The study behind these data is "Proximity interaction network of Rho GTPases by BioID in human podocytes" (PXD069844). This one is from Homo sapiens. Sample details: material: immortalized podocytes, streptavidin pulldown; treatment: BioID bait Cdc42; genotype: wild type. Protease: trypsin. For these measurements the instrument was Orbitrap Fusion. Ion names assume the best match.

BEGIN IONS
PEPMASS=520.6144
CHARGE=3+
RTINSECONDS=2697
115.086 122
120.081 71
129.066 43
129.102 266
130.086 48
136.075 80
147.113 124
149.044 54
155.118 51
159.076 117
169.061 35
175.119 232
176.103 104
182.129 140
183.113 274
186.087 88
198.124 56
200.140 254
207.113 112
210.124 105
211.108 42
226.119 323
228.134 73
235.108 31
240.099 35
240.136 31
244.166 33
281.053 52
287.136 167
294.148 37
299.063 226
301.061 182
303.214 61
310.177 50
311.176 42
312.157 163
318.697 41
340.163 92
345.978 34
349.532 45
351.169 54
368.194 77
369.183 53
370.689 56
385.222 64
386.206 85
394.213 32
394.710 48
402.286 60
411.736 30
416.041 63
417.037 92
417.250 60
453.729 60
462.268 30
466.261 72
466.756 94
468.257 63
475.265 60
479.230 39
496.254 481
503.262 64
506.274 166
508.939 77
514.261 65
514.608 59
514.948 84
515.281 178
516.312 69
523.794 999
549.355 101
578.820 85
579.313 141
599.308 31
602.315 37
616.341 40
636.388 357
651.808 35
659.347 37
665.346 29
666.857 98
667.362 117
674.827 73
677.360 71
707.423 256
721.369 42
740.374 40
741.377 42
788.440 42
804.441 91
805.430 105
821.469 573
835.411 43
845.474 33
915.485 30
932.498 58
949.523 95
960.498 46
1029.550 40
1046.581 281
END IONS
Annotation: 175.119 (y1), 303.214 (y2), 402.286 (y3), 549.355 (y4), 636.388 (y5), 318.697 (y5++), 707.423 (y6), 821.469 (y7), 949.523 (y8), 475.265 (y8++), 1046.581 (y9), 523.794 (y9++), 616.341 (y11++), 666.857 (y12++), 228.134 (b2), 386.206 (b4), 514.261 (b5), 804.441 (y7-NH3), 932.498 (y8-NH3), 466.261 (y8-H2O++), 466.756 (y8-NH3++), 1029.550 (y9-NH3), 515.281 (y9-NH3++), 578.820 (y10-H2O++), 579.313 (y10-NH3++), 210.124 (b2-H2O), 211.108 (b2-NH3), 311.176 (b3-H2O), 312.157 (b3-NH3), 368.194 (b4-H2O), 369.183 (b4-NH3), 496.254 (b5-H2O), 721.369 (b7-H2O), 835.411 (b8-H2O), 200.140 (a2), 514.608 (p-H2O+++), 514.948 (p-NH3+++), 159.076 (internal TG), 186.087 (internal GQ), 198.124 (internal QP-CO), 207.113 (internal SF-CO), 226.119 (internal QP), 235.108 (internal SF), 287.136 (internal TGQ), 340.163 (internal PQN), 120.081 (immonium F), 667.362 (y12++ M+1)
Sequence: QVTGQPQNASFVKR [almost certain]
Modifications: none; Chemical formula: C67H110N22O21; Monoisotopic mass: 1558.8216 Da; Error: -0.1 ppm; Intensity explained: 64%; Backbone bonds with an ion: 12 of 13; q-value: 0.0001; Protein: Torsin-1A-interacting protein 1 (TOR1AIP1, Q5JTV8); Measured neutral mass: 1558.821 Da; Stretches of unproven order: Q1-V2